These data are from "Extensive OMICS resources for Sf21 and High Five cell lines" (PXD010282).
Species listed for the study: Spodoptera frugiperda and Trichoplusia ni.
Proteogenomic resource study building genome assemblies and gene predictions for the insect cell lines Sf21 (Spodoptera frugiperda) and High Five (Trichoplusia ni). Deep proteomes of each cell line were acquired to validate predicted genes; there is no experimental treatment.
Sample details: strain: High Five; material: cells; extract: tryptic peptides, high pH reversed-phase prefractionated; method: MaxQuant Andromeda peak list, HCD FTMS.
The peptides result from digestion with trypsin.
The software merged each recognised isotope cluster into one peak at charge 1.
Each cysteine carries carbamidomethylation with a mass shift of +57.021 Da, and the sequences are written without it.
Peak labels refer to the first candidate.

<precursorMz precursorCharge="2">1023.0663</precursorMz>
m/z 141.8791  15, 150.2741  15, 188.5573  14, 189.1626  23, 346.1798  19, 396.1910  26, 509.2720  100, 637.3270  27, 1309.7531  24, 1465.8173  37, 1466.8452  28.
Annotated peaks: 1309.7531 = y11; 1465.8173 = y13; 396.1910 = b4; 509.2720 = b5; 637.3270 = b7
Peptide call: (-17.03)-QAVNLAGVLENVTLTTYKK (confidence 90%)
Modified residues: cyclisation to pyroglutamate on the N-terminus
Precursor mass error: -1.2 ppm
Matched intensity: 65%
Cleavages seen: 5 of 18
From protein: Guanine nucleotide-binding protein-like 3 homolog (LOC113502427, A0A7E5WGH2)
Position in protein: 548-566
Taxon: Trichoplusia ni
Observed mass: 2044.118 Da